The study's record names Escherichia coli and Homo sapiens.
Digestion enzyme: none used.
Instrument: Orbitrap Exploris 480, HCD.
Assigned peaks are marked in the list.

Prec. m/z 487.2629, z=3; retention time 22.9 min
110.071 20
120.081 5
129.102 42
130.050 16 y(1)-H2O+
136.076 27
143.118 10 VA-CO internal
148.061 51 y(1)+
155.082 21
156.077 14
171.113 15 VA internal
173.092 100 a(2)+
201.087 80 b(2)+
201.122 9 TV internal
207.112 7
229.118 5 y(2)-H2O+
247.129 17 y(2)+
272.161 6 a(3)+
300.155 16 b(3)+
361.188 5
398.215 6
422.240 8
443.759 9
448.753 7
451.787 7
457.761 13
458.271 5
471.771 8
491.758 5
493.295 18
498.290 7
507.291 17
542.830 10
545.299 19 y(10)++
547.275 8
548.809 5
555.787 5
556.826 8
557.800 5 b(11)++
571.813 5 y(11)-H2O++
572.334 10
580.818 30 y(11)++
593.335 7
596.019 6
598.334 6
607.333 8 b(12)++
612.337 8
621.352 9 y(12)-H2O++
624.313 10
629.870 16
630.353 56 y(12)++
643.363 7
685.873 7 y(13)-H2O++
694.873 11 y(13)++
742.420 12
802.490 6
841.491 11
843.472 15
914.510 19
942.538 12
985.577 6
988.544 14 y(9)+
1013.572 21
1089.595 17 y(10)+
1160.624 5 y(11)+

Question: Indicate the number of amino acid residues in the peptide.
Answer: Number of residues: 14.

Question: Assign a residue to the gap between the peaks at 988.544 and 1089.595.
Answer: Here the gap is 101.051, a match for threonine (T) with its residue mass of 101.048.

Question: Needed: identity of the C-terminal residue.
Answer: Glutamate (E).

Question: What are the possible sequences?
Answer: AEVATGEKRATVVE
Conf.: near certain
Lower-ranked matches: none

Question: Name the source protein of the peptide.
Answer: 14-3-3 protein gamma (YWHAG, P61981, Homo sapiens), residues 135 to 148.

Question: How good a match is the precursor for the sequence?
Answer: The m/z should be 487.2632 in theory, so the error is -0.7 ppm.

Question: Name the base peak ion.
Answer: At m/z 173.092 the ion is a(2)+, which denotes the first 2 residues (AE), charge 1+, minus CO.

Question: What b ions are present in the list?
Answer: b2, b3, b11 and b12.